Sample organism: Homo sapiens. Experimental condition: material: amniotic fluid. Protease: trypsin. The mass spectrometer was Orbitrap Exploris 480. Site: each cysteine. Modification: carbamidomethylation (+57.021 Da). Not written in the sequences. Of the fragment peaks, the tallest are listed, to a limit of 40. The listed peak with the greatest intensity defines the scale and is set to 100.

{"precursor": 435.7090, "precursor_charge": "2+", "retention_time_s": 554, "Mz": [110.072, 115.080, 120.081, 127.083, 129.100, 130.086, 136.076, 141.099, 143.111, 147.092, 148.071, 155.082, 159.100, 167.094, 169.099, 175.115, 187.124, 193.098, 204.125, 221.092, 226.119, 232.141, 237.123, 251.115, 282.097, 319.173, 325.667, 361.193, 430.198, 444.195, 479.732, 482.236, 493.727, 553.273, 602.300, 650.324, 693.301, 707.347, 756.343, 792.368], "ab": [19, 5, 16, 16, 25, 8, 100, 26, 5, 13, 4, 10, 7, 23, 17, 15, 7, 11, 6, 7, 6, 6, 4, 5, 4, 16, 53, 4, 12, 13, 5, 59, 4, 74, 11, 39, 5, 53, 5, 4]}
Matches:
1) YGPAYSGR, probability 99%
Theoretical neutral mass: 869.4032 Da; Residues whose order the peaks leave open: G7-R8
Explained peaks:
imm Y	136.076
y5	553.273
y4	482.236
y6++	325.667
y7	707.347
y6	650.324
int. PA	169.099
y3	319.173
a2	193.098
int. GP	155.082
b2	221.092
int. GPA	226.119
y2	232.141